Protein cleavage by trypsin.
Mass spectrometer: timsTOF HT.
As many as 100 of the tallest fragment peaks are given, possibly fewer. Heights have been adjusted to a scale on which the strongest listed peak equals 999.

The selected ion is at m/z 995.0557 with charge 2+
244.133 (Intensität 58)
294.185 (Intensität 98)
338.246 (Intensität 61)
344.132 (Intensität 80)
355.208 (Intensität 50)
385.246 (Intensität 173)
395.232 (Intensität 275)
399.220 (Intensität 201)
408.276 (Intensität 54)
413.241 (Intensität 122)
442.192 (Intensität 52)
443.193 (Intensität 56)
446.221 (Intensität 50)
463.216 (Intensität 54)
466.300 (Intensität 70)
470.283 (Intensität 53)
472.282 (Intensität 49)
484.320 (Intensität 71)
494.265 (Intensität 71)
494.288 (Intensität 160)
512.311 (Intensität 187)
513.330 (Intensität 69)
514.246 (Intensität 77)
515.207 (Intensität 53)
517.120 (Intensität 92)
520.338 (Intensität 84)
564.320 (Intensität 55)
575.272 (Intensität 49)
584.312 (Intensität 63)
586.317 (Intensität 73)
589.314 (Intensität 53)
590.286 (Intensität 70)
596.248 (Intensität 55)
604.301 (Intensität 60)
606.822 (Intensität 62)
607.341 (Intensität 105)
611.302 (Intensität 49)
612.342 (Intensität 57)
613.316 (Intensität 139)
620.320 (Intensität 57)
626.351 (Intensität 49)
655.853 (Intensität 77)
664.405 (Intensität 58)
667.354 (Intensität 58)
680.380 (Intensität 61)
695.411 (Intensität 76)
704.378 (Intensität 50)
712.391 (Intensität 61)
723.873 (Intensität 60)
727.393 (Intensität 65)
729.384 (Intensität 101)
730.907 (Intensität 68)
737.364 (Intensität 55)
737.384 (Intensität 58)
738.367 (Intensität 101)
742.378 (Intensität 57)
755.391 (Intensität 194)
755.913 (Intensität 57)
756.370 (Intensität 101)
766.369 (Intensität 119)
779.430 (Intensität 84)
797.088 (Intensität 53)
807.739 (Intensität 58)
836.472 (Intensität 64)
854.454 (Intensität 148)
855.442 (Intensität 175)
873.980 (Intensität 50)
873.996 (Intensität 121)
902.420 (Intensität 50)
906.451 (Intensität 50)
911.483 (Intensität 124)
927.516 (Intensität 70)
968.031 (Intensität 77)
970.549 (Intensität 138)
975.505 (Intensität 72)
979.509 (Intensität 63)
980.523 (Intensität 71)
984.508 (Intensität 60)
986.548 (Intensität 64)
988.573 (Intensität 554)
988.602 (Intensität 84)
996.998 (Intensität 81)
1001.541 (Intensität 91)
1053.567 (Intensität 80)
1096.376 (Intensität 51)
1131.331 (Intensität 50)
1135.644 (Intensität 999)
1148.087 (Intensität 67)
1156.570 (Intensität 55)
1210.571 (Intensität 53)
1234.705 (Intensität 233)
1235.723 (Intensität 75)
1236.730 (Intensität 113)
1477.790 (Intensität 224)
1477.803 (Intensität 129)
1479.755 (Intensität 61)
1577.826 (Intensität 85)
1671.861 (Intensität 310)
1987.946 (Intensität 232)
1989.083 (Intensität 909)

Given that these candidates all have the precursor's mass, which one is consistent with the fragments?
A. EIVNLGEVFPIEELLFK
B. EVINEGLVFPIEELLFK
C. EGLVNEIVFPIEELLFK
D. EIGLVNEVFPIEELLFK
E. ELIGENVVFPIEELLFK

D. Tally of matched b and y ions: 9 for A, 7 for B, 8 for C, 12 for D and 9 for E.

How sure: 99%
Peaks accounted for:
m/z 294.185: y2
m/z 385.246: a4
m/z 395.232: b4-H2O
m/z 413.241: b4
m/z 494.288: b5-H2O
m/z 512.311: b5
m/z 626.351: b6
m/z 737.384: b7-H2O
m/z 738.367: b7-NH3
m/z 755.391: b7
m/z 836.472: y14-H2O^2
m/z 854.454: b8
m/z 873.980: y15^2
m/z 970.549: y8-H2O
m/z 984.508: b9-NH3
m/z 986.548: precursor-NH3^2
m/z 988.573: y8
m/z 1001.541: b9
m/z 1135.644: y9
m/z 1234.705: y10
m/z 1477.790: y12
m/z 1989.083: precursor